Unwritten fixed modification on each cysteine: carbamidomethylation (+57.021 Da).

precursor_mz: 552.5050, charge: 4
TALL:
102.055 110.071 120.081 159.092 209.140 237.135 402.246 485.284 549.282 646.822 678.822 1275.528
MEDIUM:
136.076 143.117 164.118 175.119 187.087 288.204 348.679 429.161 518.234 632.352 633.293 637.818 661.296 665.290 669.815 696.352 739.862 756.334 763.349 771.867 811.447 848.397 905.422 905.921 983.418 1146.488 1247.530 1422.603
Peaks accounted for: {"175.119": "y1 +R", "288.204": "y2 +I", "402.246": "y3 +N", "549.282": "y4 +M(+15.99)", "696.352": "y5 +F", "348.679": "y5²⁺", "678.822": "y10²⁺", "771.867": "y11²⁺ +W", "237.135": "b2 +HV", "665.290": "b6", "756.334": "b12²⁺", "485.284": "y4-CH4SO", "632.352": "y5-CH4SO", "646.822": "y10-CH4SO²⁺", "669.815": "y10-H2O²⁺", "739.862": "y11-CH4SO²⁺", "763.349": "y11-NH3²⁺", "518.234": "b5-H2O", "209.140": "a2", "429.161": "int(PDSE)", "661.296": "int(PRDYE)", "102.055": "E immonium", "110.071": "H immonium", "120.081": "F immonium", "136.076": "Y immonium", "159.092": "W immonium"}
Candidates, best first:
#1 HVPDSEWPRDYEFM(+15.99)NIR	firm, 99%
Modified residues: oxidation on M14; Elemental formula: C98H139N27O30S; Error: +0.3 ppm; Backbone bonds with an ion: 8 of 16; From protein: Cytochrome c oxidase subunit 13, mitochondrial (COX13, P32799); Position in protein: 86-102; Observed mass: 2205.991 Da

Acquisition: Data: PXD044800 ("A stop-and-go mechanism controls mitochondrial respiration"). The sample material stems from Saccharomyces cerevisiae. Mitochondria solubilised in digitonin for blue-native PAGE slices, or in Laemmli buffer for SDS-PAGE sections; in-gel tryptic digestion; nano-LC C18 reversed phase; Orbitrap Exploris 480, positive mode, data-dependent HCD MS/MS, label-free. Recorded for this sample: material: mitochondria. Digestion protease: trypsin. The data come from Orbitrap Exploris 480.